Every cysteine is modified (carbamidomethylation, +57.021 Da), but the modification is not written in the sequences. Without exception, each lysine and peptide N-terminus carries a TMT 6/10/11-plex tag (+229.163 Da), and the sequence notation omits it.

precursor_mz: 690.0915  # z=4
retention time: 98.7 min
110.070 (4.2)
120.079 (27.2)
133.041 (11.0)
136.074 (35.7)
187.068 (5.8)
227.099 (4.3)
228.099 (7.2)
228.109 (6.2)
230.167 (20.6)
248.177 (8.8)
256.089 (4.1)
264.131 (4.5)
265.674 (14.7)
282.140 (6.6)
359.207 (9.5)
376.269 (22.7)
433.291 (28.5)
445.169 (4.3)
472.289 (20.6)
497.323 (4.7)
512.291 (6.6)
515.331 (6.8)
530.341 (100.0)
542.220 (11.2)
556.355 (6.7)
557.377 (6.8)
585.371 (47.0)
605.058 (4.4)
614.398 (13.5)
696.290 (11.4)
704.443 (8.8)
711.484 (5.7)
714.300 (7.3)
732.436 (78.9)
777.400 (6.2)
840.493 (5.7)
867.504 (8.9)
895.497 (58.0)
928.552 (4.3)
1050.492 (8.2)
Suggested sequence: ELLFYPPSMEATVSGESCPGK (prob. 0.99)
Chemical formula: C117[13C]8H195N25[15N]2O38S2; Calculated monoisotopic mass: 2756.3807 Da; Error: -15.9 ppm; Explained intensity: 83%; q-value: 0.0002; Protein: BOS complex subunit NOMO1 (Nomo1, Q6GQT9); Protein positions: 763-783; Precursor neutral mass: 2756.337 Da; Residues the ladder does not order: P6-V13, S14-E16, S17-C18
Assigned peaks: {"120.079": "immonium F", "133.041": "immonium C(cam)", "136.074": "immonium Y", "187.068": "int GE", "230.167": "whole tag", "264.131": "int PPS-H2O", "265.674": "y3^2+", "282.140": "int PPS", "359.207": "b1", "376.269": "y1", "433.291": "y2", "445.169": "int PSME", "472.289": "b2", "530.341": "y3", "542.220": "int PPSME", "557.377": "a3", "585.371": "b3", "704.443": "a4", "732.436": "b4", "777.400": "y5", "867.504": "a5", "895.497": "b5", "1050.492": "y8"}

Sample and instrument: The sample material stems from Mus musculus. Experimental condition: run type: fraction series; material: striatum; mixed conditions: vehicle + L-dopa and sitagliptin + L-dopa; fraction: fraction 03. Digestion of the proteins employed trypsin. Acquisition details: instrument Orbitrap Exploris 240, fragmentation HCD.